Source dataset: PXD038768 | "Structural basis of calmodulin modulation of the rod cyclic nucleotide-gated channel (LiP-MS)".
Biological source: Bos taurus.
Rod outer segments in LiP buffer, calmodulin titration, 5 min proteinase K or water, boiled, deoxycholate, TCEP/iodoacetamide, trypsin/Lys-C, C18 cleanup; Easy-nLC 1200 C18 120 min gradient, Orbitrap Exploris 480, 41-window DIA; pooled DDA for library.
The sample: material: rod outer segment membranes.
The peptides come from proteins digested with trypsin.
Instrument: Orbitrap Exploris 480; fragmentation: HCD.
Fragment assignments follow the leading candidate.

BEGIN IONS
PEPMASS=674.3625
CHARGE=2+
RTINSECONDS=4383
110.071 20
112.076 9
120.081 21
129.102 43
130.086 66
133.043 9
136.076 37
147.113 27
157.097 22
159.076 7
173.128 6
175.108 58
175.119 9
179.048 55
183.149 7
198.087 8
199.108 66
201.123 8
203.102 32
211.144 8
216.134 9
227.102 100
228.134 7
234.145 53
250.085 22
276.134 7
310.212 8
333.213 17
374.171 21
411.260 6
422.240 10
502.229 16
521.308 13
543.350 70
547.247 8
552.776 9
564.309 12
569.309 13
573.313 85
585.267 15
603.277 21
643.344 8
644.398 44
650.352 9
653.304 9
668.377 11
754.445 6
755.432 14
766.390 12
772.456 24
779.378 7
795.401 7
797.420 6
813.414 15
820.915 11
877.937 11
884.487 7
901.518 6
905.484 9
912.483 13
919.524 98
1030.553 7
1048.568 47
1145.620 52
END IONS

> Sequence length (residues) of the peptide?
12 amino acid residues.

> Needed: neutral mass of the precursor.
1346.710 Da, which is the difference m/z − 1.00728 multiplied by 2.

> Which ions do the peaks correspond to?
120.081 Imm-F, 129.102 y1-H2O, 130.086 y1-NH3, 147.113 y1, 175.108 a2, 183.149 internal PL-CO, 199.108 internal TP, 203.102 b2, 211.144 internal PL, 216.134 y2-H2O, 227.102 internal PE, 234.145 y2, 276.134 internal FQ, 310.212 internal PLV, 333.213 y3, 374.171 internal PEF, 411.260 internal TPLV, 502.229 internal PEFQ, 543.350 y5, 564.309 y10-H2O²⁺, 573.313 y10²⁺, 603.277 internal PEFQT, 644.398 y6, 754.445 y7-H2O, 755.432 y7-NH3, 772.456 y7, 901.518 y8-H2O, 919.524 y8, 1030.553 y9-H2O, 1048.568 y9, 1145.620 y10

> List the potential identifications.
TTPEFQTPLVSK [very high]

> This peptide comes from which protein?
Inward rectifier potassium channel 13 (KCNJ13, E1BN00), residues 321 to 332.

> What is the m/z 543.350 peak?
That's y5 at m/z 543.350, in other words the last 5 residues (PLVSK), charge 1+.

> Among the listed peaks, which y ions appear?
y1, y2, y3, y5, y6, y7, y8, y9 and y10.

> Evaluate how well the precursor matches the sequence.
The calculated m/z is 674.3614, so the error is +1.7 ppm.